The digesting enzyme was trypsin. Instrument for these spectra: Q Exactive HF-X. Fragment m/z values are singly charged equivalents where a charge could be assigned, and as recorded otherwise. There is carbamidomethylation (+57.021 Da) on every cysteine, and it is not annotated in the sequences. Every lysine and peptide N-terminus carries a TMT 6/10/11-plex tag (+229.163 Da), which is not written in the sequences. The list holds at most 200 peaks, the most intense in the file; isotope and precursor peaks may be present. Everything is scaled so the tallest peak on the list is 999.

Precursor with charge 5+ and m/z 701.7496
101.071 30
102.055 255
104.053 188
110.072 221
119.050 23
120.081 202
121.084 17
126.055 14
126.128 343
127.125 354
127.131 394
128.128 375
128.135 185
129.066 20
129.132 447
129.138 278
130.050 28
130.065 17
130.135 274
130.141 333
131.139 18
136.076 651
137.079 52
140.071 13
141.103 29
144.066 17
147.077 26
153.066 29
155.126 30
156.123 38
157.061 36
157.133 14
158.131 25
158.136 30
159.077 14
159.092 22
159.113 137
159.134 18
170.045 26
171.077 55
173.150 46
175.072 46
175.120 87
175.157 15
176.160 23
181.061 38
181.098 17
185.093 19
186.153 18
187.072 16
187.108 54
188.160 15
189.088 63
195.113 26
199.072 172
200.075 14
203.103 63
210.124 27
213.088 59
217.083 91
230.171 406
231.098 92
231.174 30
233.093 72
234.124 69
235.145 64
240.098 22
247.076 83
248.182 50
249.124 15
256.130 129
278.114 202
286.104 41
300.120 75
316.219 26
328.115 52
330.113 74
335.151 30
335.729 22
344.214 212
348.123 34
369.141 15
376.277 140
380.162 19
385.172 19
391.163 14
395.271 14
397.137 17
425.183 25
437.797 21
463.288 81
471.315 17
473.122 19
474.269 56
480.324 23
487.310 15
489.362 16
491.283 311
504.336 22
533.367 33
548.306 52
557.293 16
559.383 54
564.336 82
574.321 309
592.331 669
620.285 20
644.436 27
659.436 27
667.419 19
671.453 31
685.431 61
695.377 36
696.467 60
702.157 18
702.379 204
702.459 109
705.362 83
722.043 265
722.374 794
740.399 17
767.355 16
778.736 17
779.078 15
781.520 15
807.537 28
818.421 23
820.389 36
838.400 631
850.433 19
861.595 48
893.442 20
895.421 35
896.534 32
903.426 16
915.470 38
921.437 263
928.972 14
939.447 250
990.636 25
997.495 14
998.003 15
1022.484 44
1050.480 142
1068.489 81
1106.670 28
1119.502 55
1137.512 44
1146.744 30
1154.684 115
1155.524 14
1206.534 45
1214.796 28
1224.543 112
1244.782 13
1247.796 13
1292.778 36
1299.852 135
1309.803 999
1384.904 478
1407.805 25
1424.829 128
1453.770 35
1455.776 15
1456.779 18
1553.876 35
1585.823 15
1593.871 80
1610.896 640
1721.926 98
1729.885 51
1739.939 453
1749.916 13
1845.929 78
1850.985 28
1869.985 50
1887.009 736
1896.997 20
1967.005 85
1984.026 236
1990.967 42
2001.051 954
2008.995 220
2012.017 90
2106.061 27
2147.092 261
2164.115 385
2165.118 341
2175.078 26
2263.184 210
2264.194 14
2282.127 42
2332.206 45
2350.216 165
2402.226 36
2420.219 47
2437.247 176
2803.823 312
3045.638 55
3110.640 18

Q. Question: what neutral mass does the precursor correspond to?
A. Taking the proton mass 1.00728 off the m/z and then multiplying by 5 gives 3503.712 Da.

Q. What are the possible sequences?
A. NFTMDTESSVYNFEGEDYREKQK, 0.99

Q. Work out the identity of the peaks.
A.
  101.071 immonium Q
  102.055 immonium E
  104.053 immonium M
  120.081 immonium F
  121.084 immonium F+i
  126.128 reporter ion
  127.125 reporter ion
  127.131 reporter ion
  128.128 reporter ion
  128.135 reporter ion
  129.132 reporter ion
  129.138 reporter ion
  130.135 reporter ion
  130.141 reporter ion
  131.139 reporter ion
  136.076 immonium Y
  137.079 immonium Y+i
  147.077 internal SS-CO
  157.061 internal SS-H2O
  159.077 internal EG-CO
  159.113 internal SV-CO
  175.072 internal SS
  187.072 internal EG
  187.108 internal SV
  189.088 internal DT-CO
  199.072 internal DT-H2O
  200.075 internal DT-H2O+i
  203.103 internal TE-CO
  213.088 internal TE-H2O
  217.083 internal DT
  230.171 whole tag
  231.098 internal TE
  231.174 whole tag+i
  247.076 internal MD
  249.124 internal FT
  278.114 internal YN
  316.219 a1
  330.113 internal TMD-H2O
  344.214 b1
  348.123 internal TMD
  376.277 y1
  380.162 internal FTM
  391.163 internal NFE
  425.183 internal YNF
  463.288 a2
  487.310 y2-NH3
  491.283 b2
  504.336 y2
  564.336 a3
  574.321 b3-H2O
  592.331 b3
  705.362 b4-H2O
  722.043 y13^3
  820.389 b5-H2O
  838.400 b5
  861.595 y3
  921.437 b6-H2O
  939.447 b6
  990.636 y4
  1050.480 b7-H2O
  1068.489 b7
  1137.512 b8-H2O
  1146.744 y5
  1155.524 b8
  1224.543 b9-H2O
  1292.778 y6-NH3
  1309.803 y6
  1407.805 y7-NH3
  1424.829 y7
  1553.876 y8
  1593.871 y9-NH3
  1610.896 y9
  1721.926 y10-H2O
  1739.939 y10
  1869.985 y11-NH3
  1887.009 y11
  1984.026 y12-NH3
  2001.051 y12
  2147.092 y13-NH3
  2164.115 y13
  2165.118 y13+i
  2263.184 y14
  2264.194 y14+i
  2332.206 y15-H2O
  2350.216 y15
  2420.219 y16-NH3
  2437.247 y16

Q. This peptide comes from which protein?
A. SWI/SNF-related matrix-associated actin-dependent regulator of chromatin subfamily A member 5 (SMARCA5, O60264), residues 702 to 724.

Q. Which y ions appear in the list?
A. y1, y2, y3, y4, y5, y6, y7, y8, y9, y10, y11, y12, y13, y14, y15 and y16.

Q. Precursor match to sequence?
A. A theoretical m/z of 701.7497 puts the error at -0.2 ppm.